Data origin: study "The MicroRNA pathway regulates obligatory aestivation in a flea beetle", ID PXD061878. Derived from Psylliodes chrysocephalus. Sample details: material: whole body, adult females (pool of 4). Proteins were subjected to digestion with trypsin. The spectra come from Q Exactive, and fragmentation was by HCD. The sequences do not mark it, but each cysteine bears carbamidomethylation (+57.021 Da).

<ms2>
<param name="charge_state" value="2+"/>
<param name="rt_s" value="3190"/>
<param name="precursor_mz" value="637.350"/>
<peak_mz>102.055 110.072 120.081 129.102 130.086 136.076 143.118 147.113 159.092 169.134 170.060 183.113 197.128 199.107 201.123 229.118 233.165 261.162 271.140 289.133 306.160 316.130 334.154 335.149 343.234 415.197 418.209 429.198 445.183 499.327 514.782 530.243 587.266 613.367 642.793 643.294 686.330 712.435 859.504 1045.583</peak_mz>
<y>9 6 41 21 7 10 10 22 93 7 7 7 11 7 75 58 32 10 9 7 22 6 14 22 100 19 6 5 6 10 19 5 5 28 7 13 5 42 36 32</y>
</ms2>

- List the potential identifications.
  {"VEWFVNGVPVK": 0.99}

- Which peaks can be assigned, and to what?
  343.234: y3+
159.092: immonium W
201.123: a2+
229.118: b2+
712.435: y7+
120.081: immonium F
859.504: y8+
1045.583: y9+
613.367: y6+
306.160: int(WF-CO)
147.113: y1+
129.102: y1-H2O+
415.197: b3+
514.782: y9-NH3++
334.154: int(WF)
197.128: int(VP)
499.327: y5+
102.055: immonium E
271.140: int(VNG)
169.134: int(VP-CO)
130.086: y1-NH3+
418.209: int(FVNG)
316.130: int(EW)